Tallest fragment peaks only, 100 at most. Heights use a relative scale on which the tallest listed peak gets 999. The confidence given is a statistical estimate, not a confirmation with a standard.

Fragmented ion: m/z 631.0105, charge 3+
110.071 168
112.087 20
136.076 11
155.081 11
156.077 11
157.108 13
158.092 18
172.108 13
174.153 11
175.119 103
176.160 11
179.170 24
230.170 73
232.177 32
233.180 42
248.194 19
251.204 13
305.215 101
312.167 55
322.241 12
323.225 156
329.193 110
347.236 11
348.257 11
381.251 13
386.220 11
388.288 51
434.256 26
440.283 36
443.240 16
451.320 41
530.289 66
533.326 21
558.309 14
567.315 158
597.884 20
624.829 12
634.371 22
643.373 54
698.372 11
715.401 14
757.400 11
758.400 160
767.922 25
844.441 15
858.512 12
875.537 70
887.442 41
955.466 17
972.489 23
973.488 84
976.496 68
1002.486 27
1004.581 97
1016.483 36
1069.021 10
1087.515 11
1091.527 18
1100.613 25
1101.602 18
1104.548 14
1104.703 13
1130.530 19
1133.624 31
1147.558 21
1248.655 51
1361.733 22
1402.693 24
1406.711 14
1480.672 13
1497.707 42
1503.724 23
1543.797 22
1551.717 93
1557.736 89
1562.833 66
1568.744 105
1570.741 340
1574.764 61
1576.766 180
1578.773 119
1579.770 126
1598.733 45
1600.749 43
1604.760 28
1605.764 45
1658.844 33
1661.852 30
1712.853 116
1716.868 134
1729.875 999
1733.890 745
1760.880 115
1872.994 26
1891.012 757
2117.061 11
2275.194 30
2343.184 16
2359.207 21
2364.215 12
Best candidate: (+304.21)-D(-18.01)GALDEENK(+304.21)PGR, 85%; something unlisted, 15%
Modified residues: a TMTpro tag on the N-terminus, dehydration on D1 and a TMTpro tag on K9; Molecular formula: C68[13C]14H133N19[15N]4O27; Precursor error: +0.2 ppm; Cleavages seen: 8 of 11; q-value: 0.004
Interpreted peaks: 175.119 [y1 +R], 329.193 [y3 +PG], 381.251 [y4++ +K(+304.21)], 875.537 [y5 +N], 1004.581 [y6 +E], 1133.624 [y7 +E], 567.315 [y7++], 1248.655 [y8 +D], 624.829 [y8++], 1361.733 [y9 +L], 530.289 [b3 +(+304.21)-D(-18.01)GA], 643.373 [b4 +L], 758.400 [b5 +D], 887.442 [b6 +E], 1016.483 [b7 +E], 1130.530 [b8 +N], 1562.833 [b9 +K(+304.21)], 157.108 [y1-H2O], 158.092 [y1-NH3], 312.167 [y3-NH3], 858.512 [y5-NH3], 558.309 [y7-H2O++], 1891.012 [prec], 112.087 [R-NH3 immonium], 305.215 [tag ion]

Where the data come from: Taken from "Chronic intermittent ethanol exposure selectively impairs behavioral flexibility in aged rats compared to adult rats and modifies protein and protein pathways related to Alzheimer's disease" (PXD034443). The biological material was derived from Rattus norvegicus. Sample conditions: material: hippocampus; time: aged (70 weeks old at start); tmt mix: ethanol gavage and water gavage rats; fraction: 13. Digestion enzyme: trypsin. The spectra were recorded on Q Exactive HF.